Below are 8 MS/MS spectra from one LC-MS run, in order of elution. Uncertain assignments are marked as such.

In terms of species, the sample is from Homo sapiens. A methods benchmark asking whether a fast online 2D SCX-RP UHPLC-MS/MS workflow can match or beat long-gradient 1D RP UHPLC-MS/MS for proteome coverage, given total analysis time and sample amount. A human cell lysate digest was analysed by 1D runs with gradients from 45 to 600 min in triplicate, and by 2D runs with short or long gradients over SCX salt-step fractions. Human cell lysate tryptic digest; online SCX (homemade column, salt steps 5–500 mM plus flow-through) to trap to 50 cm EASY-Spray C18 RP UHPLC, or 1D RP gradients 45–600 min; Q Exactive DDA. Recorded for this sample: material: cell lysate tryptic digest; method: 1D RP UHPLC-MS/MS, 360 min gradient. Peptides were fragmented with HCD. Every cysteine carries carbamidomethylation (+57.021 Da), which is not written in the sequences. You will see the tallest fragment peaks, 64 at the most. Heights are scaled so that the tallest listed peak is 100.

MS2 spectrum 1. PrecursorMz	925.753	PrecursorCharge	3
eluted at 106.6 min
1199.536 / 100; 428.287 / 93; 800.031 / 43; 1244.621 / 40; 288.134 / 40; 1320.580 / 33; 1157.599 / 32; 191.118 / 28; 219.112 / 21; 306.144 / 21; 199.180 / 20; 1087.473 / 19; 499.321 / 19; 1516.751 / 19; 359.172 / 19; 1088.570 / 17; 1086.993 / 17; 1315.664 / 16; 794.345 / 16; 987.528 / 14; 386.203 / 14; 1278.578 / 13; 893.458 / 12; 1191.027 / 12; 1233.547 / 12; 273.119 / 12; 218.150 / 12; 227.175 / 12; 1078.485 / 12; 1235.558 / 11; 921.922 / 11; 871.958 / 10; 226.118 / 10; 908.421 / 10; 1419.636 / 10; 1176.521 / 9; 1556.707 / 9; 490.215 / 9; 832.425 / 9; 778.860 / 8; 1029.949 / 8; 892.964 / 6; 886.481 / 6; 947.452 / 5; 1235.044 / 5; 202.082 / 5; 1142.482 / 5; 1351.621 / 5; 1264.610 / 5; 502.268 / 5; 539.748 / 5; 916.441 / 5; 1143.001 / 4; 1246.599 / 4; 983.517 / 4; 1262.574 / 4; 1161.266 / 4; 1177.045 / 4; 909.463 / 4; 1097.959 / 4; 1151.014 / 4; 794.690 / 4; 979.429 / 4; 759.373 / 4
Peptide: AFSAPQNSESQAHVSGGGDDSSRPTVW selected as M+1 (0.90)
Protein's organism: Homo sapiens
Fragment annotation: 502.268: y4 | 832.425: y7 | 947.452: y8 | 1176.521: y11 | 1233.547: y12 | 1320.580: y13 | 1419.636: y14 | 1556.707: y15 | 778.860: y15++ | 921.922: y18++ | 1029.949: y20++ | 1086.993: y21++ | 1151.014: y22++ | 1199.536: y23++ | 1235.044: y24++ | 1278.578: y25++ | 219.112: b2 | 306.144: b3 | 1078.485: y21-NH3++ | 1142.482: y22-NH3++ | 1191.027: y23-NH3++ | 288.134: b3-H2O | 359.172: b4-H2O | 191.118: a2 | 202.082: internal NS | 226.118: internal PQ

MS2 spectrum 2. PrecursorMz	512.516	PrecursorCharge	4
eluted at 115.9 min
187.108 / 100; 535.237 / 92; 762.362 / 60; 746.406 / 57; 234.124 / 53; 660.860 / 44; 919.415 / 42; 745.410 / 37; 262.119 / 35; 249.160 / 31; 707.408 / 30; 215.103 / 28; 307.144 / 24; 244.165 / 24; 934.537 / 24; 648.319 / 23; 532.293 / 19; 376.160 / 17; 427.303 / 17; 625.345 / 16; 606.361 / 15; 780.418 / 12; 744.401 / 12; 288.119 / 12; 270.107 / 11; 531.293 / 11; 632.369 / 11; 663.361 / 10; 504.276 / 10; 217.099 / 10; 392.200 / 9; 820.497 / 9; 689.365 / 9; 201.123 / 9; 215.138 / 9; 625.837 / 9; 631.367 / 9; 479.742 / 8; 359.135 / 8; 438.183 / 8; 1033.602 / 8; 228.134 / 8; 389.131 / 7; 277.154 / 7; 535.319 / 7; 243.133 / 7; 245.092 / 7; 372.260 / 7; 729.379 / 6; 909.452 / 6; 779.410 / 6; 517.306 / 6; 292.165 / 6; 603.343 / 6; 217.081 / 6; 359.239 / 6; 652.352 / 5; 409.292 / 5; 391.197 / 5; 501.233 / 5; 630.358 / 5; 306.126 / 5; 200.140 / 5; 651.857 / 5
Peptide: (+43.01)-DEPKDVASEVNLTAYKPK (0.99)
Protein's organism: Homo sapiens
Fragment annotation: 244.165: y2 | 372.260: y3 | 535.319: y4 | 606.361: y5 | 707.408: y6 | 820.497: y7 | 934.537: y8 | 1033.602: y9 | 517.306: y9++ | 625.345: y11++ | 660.860: y12++ | 651.857: y12-H2O++ | 652.352: y12-NH3++

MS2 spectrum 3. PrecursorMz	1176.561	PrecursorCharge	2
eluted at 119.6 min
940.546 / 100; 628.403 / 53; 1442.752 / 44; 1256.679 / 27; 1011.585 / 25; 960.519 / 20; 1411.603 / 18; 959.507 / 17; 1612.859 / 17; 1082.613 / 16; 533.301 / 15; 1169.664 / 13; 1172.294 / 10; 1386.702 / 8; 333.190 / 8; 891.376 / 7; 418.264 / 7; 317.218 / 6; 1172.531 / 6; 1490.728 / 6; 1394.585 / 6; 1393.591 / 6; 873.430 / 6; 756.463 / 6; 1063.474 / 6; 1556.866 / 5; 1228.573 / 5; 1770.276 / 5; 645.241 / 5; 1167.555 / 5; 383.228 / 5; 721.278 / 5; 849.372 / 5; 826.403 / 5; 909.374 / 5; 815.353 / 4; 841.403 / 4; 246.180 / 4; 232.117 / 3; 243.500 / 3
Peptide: SSFSSDQGLGESSAAPSQPITAVK selected as M+1 (0.90)
Protein's organism: Homo sapiens
Fragment annotation: 246.180: y2 | 317.218: y3 | 418.264: y4 | 628.403: y6 | 756.463: y7 | 940.546: y9 | 1011.585: y10 | 1082.613: y11 | 1169.664: y12 | 1256.679: y13 | 1442.752: y15 | 1612.859: y17 | 1411.603: b15 | 721.278: b7-H2O | 891.376: b9-H2O | 1393.591: b15-H2O | 1394.585: b15-NH3 | 1167.555: prec-NH3++ | 383.228: internal PITA

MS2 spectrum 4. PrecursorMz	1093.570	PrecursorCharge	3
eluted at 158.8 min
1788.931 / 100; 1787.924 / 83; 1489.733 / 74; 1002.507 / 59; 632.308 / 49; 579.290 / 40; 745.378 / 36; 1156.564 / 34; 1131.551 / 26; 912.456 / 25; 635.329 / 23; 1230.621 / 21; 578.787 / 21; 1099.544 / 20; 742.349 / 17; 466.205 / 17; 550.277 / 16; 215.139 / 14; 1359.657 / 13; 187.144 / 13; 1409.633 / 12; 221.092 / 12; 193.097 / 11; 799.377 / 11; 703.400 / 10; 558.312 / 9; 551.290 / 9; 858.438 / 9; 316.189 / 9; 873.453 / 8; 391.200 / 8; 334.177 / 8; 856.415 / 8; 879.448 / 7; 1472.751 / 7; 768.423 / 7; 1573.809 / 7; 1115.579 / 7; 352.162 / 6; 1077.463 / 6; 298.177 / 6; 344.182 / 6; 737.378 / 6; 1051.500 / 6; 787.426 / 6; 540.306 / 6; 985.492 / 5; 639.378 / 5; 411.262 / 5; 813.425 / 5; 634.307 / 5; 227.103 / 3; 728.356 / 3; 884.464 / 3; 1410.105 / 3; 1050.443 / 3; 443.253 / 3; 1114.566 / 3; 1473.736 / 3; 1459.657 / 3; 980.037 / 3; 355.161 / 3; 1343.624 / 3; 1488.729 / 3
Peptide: TPGVAADLSHIETKAAVKGYLGPEQLPDCLK (0.90)
Protein's organism: Homo sapiens
Fragment annotation: 632.308: y5 | 873.453: y7 | 1099.544: y9 | 550.277: y9++ | 1156.564: y10 | 578.787: y10++ | 635.329: y11++ | 1489.733: y13 | 1787.924: y16 | 856.415: y7-NH3 | 193.097: internal GY-CO | 221.092: internal GY | 227.103: internal PE | 334.177: internal GYL | 344.182: internal IET | 355.161: internal PEQ | 391.200: internal GYLG | 1788.931: y16 M+1

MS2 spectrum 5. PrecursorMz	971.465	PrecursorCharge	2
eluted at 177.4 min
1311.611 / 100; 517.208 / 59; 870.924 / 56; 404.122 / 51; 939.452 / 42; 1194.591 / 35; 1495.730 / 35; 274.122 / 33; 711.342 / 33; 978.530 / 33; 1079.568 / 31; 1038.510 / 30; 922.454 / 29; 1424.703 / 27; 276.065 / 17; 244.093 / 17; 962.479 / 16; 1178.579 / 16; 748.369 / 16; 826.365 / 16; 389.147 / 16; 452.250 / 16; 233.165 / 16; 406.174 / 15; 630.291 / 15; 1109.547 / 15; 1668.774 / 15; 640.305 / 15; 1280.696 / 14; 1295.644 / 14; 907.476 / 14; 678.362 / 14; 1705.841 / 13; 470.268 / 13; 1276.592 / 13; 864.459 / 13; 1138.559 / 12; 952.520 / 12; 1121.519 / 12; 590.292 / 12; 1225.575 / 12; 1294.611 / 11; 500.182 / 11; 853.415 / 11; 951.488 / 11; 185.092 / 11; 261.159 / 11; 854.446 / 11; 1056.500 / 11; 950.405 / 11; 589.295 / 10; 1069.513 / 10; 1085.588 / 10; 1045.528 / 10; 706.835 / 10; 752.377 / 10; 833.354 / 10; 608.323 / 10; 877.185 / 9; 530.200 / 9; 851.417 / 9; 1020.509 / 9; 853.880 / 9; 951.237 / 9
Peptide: ICDQISDAVLDAHLKQD selected as M+1 (0.65); alternatively ICDQISDAVLDAHLKQ(+0.98)D (0.25)
Protein's organism: Homo sapiens
Fragment annotation for the first candidate: 274.122: b2 | 389.147: b3 | 517.208: b4 | 630.291: b5 | 244.093: y2-H2O | 922.454: y8-NH3 | 1294.611: y12-NH3 | 500.182: b4-NH3

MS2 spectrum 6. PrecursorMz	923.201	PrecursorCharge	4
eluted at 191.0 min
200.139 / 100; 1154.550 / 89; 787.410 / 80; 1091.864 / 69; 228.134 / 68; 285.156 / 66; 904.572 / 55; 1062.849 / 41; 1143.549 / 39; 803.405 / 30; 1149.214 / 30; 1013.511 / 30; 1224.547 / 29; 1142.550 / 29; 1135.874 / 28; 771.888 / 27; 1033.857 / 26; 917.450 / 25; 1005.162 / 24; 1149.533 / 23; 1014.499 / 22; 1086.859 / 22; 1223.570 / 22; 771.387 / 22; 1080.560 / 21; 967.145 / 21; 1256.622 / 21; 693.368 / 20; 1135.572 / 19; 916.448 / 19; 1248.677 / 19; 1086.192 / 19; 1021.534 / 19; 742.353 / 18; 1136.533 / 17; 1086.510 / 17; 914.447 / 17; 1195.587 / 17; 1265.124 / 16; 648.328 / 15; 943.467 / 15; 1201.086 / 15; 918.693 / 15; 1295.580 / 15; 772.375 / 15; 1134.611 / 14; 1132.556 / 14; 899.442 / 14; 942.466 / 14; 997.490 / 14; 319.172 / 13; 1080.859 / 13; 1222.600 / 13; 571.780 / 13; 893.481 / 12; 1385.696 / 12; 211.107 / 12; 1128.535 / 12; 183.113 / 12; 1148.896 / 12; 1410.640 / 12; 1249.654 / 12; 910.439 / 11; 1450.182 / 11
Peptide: NLGMSSSLNQQGAHSALSSASTSSHNLQSIFNIGSR selected as M+1 (0.70); alternatively NLGMSSSLNQQGAHSALSSASTSSHN(+0.98)LQSIFNIGSR (0.10)
Fragment annotation for the first candidate: 319.172: y3 | 693.368: y6 | 893.481: y8 | 1021.534: y9 | 1134.611: y10 | 1248.677: y11 | 1132.556: y22++ | 1201.086: y23++ | 1265.124: y25++ | 1450.182: y28++ | 967.145: y28+++ | 1033.857: y30+++ | 1062.849: y31+++ | 1091.864: y32+++ | 1154.550: y34+++ | 228.134: b2 | 285.156: b3 | 1086.510: b32+++ | 771.387: y14-H2O++ | 771.888: y14-NH3++ | 1256.622: y25-NH3++ | 211.107: b2-NH3 | 772.375: b8-H2O | 200.139: a2 | 918.693: prec-NH3++++

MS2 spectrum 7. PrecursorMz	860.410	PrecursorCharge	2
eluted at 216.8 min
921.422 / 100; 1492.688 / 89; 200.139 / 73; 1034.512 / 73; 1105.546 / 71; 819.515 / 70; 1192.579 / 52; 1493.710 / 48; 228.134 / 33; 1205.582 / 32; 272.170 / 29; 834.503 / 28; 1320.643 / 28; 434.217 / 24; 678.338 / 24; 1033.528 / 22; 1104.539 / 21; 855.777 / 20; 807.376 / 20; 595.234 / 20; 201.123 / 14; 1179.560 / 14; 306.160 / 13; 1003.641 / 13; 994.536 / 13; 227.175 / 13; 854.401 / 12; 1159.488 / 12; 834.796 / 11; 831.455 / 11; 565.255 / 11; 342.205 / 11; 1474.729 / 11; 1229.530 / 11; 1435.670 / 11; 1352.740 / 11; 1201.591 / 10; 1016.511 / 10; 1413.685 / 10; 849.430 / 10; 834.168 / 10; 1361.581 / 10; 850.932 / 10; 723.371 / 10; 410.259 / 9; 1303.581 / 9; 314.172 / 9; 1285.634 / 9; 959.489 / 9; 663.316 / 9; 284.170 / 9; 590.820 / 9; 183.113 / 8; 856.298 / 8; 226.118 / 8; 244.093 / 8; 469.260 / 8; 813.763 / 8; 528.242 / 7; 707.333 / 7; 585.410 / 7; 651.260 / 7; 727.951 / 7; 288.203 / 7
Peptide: NIGDQSAINELMQMR (0.99)
Protein's organism: Homo sapiens
Fragment annotation: 306.160: y2 | 434.217: y3 | 565.255: y4 | 678.338: y5 | 807.376: y6 | 921.422: y7 | 1034.512: y8 | 1105.546: y9 | 1192.579: y10 | 1320.643: y11 | 1435.670: y12 | 1492.688: y13 | 228.134: b2 | 528.242: b5 | 1016.511: y8-H2O | 200.139: a2 | 244.093: internal DQ

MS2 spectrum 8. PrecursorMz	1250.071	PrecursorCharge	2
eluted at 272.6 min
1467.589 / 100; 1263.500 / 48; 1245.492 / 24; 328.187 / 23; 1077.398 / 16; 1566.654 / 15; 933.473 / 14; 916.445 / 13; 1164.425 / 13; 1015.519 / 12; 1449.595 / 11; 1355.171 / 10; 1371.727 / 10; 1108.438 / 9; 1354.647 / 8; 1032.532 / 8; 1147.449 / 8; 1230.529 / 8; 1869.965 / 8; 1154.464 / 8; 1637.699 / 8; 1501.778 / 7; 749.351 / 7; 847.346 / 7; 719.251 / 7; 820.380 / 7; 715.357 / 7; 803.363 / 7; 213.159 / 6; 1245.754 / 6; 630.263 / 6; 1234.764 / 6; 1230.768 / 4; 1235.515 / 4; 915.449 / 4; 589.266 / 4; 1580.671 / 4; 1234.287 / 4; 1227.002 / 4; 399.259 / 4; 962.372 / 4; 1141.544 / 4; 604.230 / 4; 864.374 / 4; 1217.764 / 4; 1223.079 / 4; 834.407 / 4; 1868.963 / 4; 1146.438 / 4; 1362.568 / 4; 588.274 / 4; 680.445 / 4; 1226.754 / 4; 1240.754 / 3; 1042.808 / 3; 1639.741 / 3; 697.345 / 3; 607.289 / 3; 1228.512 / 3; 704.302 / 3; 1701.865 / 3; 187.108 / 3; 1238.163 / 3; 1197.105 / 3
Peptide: VLDVSNSFAVPFDEDDKDDSVW (0.90)
Protein's organism: Homo sapiens
Fragment annotation: 749.351: y6 | 864.374: y7 | 1108.438: y9 | 1467.589: y12 | 1566.654: y13 | 1637.699: y14 | 213.159: b2 | 328.187: b3 | 715.357: b7 | 933.473: b9 | 1032.532: b10 | 847.346: y7-NH3 | 962.372: y8-NH3 | 1449.595: y12-H2O | 697.345: b7-H2O | 915.449: b9-H2O | 916.445: b9-NH3 | 1015.519: b10-NH3 | 187.108: internal VS | 719.251: internal PFDEDD